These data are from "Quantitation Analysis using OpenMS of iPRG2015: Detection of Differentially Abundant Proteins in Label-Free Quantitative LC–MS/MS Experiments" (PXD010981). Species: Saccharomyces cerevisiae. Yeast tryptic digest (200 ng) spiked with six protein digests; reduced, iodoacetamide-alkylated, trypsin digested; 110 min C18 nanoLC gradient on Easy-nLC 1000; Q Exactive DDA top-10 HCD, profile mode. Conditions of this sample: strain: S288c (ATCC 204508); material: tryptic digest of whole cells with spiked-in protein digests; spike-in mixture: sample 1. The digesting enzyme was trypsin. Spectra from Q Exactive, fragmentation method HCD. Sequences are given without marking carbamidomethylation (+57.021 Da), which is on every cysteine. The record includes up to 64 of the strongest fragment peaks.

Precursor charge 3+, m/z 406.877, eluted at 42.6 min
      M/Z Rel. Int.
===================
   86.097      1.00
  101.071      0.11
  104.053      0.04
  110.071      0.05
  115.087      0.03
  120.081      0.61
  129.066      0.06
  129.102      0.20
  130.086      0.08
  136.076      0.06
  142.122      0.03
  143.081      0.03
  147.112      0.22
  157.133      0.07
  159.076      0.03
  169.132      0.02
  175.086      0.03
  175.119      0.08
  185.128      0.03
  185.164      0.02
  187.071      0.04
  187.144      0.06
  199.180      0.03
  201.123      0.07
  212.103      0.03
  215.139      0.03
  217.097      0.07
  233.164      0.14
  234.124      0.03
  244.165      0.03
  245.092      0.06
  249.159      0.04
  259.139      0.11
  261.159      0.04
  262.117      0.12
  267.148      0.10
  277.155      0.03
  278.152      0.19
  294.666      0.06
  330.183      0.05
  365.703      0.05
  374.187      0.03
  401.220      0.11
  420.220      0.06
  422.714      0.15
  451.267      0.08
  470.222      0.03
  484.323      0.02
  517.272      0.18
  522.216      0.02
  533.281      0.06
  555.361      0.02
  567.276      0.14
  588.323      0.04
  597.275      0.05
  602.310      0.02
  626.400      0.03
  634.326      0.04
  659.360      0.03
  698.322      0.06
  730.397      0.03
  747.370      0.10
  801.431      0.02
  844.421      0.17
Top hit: IFNPPKEDMK, high, 99%
Elemental formula: C55H87N13O16S
Explained intensity: 59%
Cleavages seen: 6 of 9
Protein match: Adenylate kinase (ADK1, P07170)
Location: 147-156
Organism: Saccharomyces cerevisiae
Identified fragments:
| m/z | ion |
|---|---|
| 86.097 | immonium L/I |
| 104.053 | immonium M |
| 120.081 | immonium F |
| 129.102 | y1-18 |
| 130.086 | y1-17 |
| 147.112 | y1 |
| 212.103 | int NP |
| 233.164 | a2 |
| 234.124 | int FN-28 |
| 261.159 | b2 |
| 262.117 | int FN |
| 278.152 | y2 |
| 374.187 | y6^2 |
| 422.714 | y7^2 |
| 470.222 | int PKED |
| 522.216 | y4 |
| 567.276 | int PPKED |
| 747.370 | y6 |
| 844.421 | y7 |